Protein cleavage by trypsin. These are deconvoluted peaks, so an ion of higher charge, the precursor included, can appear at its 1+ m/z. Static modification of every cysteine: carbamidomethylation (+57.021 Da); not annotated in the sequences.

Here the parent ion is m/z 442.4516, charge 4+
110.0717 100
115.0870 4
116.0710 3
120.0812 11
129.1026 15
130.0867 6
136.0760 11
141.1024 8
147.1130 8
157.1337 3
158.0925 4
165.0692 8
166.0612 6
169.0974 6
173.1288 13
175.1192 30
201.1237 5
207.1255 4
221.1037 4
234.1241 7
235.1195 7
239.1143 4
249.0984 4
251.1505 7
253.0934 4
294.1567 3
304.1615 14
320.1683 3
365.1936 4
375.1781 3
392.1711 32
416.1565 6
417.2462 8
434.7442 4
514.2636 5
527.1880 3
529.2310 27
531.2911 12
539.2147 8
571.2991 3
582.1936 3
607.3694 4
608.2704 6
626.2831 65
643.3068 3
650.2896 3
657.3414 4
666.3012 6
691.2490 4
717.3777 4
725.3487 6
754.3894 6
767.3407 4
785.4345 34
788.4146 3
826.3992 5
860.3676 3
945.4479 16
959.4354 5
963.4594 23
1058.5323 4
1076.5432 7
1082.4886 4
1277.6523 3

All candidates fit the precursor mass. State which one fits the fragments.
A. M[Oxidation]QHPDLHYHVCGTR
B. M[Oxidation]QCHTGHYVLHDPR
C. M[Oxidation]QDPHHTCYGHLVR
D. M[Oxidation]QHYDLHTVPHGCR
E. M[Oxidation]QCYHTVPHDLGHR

Result: D, M[Oxidation]QHYDLHTVPHGCR. The b and y ion matches total 1 for A, 2 for B, 1 for C, 9 for D and 1 for E.

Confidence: confident, 99%
Fragment assignments: 110.0717 [imm(H)] | 626.2831 [y5] | 392.1711 [y3] | 175.1192 [y1] | 529.2310 [y4] | 963.4594 [y8] | 945.4479 [y8-H2O] | 173.1288 [TV-CO internal] | 136.0760 [imm(Y)] | 1076.5432 [y9] | 251.1505 [LH internal] | 235.1195 [PH internal] | 416.1565 [HYD internal] | 725.3487 [y6] | 201.1237 [TV internal] | 826.3992 [y7] | 691.2490 [b5] | 1058.5323 [y9-H2O] | 239.1143 [HT internal] | 221.1037 [HT-H2O internal] | 158.0925 [y1-NH3] | 207.1255 [PH-CO internal]